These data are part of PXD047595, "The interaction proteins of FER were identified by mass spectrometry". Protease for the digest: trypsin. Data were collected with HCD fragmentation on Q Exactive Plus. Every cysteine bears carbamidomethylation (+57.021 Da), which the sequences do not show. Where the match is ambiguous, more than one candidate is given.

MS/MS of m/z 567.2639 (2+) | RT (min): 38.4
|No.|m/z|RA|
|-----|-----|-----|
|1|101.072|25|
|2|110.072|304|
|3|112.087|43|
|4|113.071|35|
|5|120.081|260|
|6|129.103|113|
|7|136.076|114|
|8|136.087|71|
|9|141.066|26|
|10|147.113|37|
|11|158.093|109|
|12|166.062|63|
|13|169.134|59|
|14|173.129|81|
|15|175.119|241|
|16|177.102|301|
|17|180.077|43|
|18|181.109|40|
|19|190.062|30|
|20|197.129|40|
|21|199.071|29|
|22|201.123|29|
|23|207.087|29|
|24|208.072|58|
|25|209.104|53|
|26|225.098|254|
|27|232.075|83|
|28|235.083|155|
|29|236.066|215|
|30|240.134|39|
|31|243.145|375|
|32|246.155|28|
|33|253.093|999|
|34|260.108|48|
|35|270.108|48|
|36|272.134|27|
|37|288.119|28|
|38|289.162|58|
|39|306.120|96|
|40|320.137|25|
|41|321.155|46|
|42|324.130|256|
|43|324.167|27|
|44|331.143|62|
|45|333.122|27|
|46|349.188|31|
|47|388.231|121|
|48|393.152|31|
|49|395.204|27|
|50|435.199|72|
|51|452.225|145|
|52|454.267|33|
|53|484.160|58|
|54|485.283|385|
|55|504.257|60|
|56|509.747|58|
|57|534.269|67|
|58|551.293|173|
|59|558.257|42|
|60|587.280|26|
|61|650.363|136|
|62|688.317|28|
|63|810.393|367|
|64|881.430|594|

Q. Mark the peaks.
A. 175.12 [y(1)]; 395.20 [y(3)]; 452.23 [y(4)]; 551.29 [y(5)]; 650.36 [y(6)]; 810.39 [y(7)]; 881.43 [y(8)]; 509.75 [y(9) 2+]; 253.09 [b(2)]; 324.13 [b(3)]; 484.16 [b(4)]; 158.09 [y(1)-NH3]; 321.16 [y(2)-NH3]; 435.20 [y(4)-NH3]; 534.27 [y(5)-NH3]; 235.08 [b(2)-H2O]; 306.12 [b(3)-H2O]; 225.10 [a(2)]; 558.26 [prec-H2O 2+]; 181.11 [internal-HA-CO]; 209.10 [internal-HA]; 232.08 [internal-AC]; 260.11 [internal-CV]; 331.14 [internal-ACV]; 110.07 [immonium H]; 112.09 [immonium R-NH3]; 136.08 [immonium Y]

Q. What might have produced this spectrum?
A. DHACVVGGYR
Estimated confidence: confident, 99%

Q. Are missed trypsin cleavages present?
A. No missed cleavages.